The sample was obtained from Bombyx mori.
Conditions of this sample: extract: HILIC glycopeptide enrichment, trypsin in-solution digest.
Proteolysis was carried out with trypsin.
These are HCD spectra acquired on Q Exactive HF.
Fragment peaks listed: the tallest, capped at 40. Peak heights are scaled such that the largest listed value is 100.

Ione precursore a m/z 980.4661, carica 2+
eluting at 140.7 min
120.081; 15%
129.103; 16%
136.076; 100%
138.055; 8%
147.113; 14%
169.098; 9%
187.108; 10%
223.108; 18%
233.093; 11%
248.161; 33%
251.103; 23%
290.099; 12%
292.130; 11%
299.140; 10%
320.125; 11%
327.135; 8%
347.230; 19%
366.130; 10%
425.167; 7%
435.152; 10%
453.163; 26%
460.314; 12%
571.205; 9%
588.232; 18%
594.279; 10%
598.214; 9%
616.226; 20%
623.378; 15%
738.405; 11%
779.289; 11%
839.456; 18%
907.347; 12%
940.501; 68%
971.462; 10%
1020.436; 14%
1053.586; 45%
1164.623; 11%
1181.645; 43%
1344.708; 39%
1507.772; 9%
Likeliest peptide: YSSDYYQITTDYLVTK
Confidence: 99%
Lower-ranked matches: n/a
Modified residues: none
Calculated monoisotopic mass: 1958.9149 Da
Explained intensity: 92%
Bond coverage: 13 of 15
Precursor neutral mass: 1958.918 Da
Residues the ladder does not order: Y1-S2, S3-D4
Peak assignments:
120.081; 15% = unassigned
129.103; 16% = y1-H2O
136.076; 100% = imm. Y
138.055; 8% = unassigned
147.113; 14% = y1
169.098; 9% = unassigned
187.108; 10% = unassigned
223.108; 18% = a2
233.093; 11% = b2-H2O
248.161; 33% = y2
251.103; 23% = b2
290.099; 12% = internal SSD
292.130; 11% = internal YQ
299.140; 10% = internal YY-CO
320.125; 11% = b3-H2O
327.135; 8% = internal YY
347.230; 19% = y3
366.130; 10% = internal SDY
425.167; 7% = a4
435.152; 10% = b4-H2O
453.163; 26% = b4
460.314; 12% = y4
571.205; 9% = unassigned
588.232; 18% = a5
594.279; 10% = unassigned
598.214; 9% = b5-H2O
616.226; 20% = b5
623.378; 15% = y5
738.405; 11% = y6
779.289; 11% = b6
839.456; 18% = y7
907.347; 12% = b7
940.501; 68% = y8
971.462; 10% = precursor-H2O 2+
1020.436; 14% = b8
1053.586; 45% = y9
1164.623; 11% = y10-NH3
1181.645; 43% = y10
1344.708; 39% = y11
1507.772; 9% = y12